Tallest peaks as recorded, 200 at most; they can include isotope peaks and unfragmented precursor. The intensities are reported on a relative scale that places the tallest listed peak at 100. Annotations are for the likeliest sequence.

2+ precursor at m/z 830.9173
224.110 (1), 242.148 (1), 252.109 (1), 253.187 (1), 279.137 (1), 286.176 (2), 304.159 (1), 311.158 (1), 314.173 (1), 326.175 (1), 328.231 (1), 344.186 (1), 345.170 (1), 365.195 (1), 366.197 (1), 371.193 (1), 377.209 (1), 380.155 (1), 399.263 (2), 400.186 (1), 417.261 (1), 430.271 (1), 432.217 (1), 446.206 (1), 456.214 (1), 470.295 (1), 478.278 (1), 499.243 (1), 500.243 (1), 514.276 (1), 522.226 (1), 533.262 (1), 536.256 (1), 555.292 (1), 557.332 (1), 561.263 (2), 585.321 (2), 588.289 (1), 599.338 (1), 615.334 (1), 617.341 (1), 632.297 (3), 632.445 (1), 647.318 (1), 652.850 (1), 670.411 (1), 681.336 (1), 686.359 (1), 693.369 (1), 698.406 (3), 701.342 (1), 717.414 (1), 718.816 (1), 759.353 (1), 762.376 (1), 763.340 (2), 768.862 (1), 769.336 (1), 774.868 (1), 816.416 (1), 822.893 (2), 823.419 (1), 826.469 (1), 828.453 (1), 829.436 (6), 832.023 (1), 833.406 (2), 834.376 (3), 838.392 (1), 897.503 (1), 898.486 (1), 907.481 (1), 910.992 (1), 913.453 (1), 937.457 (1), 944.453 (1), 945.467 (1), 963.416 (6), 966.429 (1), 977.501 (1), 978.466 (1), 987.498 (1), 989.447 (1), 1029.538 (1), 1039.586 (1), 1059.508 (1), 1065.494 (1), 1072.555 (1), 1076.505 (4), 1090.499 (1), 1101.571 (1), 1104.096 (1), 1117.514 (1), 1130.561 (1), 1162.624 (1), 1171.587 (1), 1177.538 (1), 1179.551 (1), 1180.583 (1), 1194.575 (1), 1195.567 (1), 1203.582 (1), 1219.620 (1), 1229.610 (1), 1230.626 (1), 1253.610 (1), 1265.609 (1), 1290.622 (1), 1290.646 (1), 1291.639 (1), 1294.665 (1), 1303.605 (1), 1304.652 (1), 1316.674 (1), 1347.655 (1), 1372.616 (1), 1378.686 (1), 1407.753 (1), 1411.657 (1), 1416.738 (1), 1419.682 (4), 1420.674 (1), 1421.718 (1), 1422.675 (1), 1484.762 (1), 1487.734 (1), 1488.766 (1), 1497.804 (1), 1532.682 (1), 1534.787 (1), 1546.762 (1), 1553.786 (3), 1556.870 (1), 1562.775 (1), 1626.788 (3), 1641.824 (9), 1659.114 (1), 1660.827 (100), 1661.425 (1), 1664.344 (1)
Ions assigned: 242.15 is b2, 304.16 is y2, 371.19 is b3, 432.22 is y3, 557.33 is a4, 561.26 is y4, 585.32 is b4, 632.30 is y5, 670.41 is a5, 698.41 is b5, 701.34 is y11-H2O^2+, 763.34 is y6, 834.38 is y7, 898.49 is b7, 963.42 is y8, 1029.54 is b8, 1076.51 is y9, 1229.61 is b10, 1290.62 is y10, 1419.68 is y11, 1420.67 is y11 13C, 1660.83 is prec
Putative peptide: LQEK(+86.04)IEAMAEQER (probable, 90%)
Formula: C69H117N19O26S
Calculated monoisotopic mass: 1659.8138 Da
Mass error: +3.8 ppm
Species: Mus musculus
Observed mass: 1659.820 Da
Order not fixed by the main ion series: L1-Q2, E12-R13

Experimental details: The sample was prepared from Mus musculus. Experimental condition: material: kidney. Digested with trypsin. Tandem mass spectra were obtained on timsTOF Pro. Multiply charged fragments may be listed at their singly charged m/z, since the data were charge-deconvoluted.